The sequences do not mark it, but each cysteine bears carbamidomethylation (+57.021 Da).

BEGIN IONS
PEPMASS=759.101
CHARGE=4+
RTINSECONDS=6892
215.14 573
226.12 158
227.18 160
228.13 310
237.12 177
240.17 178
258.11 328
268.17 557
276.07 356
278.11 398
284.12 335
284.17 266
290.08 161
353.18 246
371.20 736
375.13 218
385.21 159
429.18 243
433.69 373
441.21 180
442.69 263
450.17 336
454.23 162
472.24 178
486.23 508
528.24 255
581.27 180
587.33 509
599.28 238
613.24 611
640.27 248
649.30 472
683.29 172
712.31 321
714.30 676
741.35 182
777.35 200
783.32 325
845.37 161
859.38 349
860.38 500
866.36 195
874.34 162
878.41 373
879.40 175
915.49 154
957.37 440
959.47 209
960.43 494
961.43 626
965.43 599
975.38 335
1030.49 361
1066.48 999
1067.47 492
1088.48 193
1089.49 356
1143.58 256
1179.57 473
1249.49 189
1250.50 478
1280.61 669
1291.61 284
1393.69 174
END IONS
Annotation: 284.17 [y2] | 371.20 [y3] | 441.21 [b4] | 486.23 [y4] | 528.24 [b5] | 581.27 [b6-H2O] | 599.28 [b6] | 649.30 [y5] | 714.30 [b7] | 777.35 [y6] | 860.38 [y7-H2O] | 874.34 [b8] | 878.41 [y7] | 957.37 [b9-H2O] | 965.43 [y8] | 975.38 [b9] | 1066.48 [y9] | 1179.57 [y10] | 1280.61 [y11] | 1393.69 [y12]
Peptide matches:
#1 TPQNSADCTYNLSSTLTLTSTQYN[+0.9840]SHK (prob. 0.98)
Mods: deamidation on N24
Chemical formula: C126H197N35O50S
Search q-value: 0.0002
Neutral mass: 3032.375 Da
Order not shown by the fragments: T1-N4, Y10-T15, H26-K27

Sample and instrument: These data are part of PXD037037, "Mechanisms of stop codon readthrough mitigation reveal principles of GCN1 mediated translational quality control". The study covers Caenorhabditis elegans and Homo sapiens. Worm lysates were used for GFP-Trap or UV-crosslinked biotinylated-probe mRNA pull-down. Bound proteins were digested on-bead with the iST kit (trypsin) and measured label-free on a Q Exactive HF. Protease: trypsin. Instrument = Q Exactive HF; fragmentation = HCD.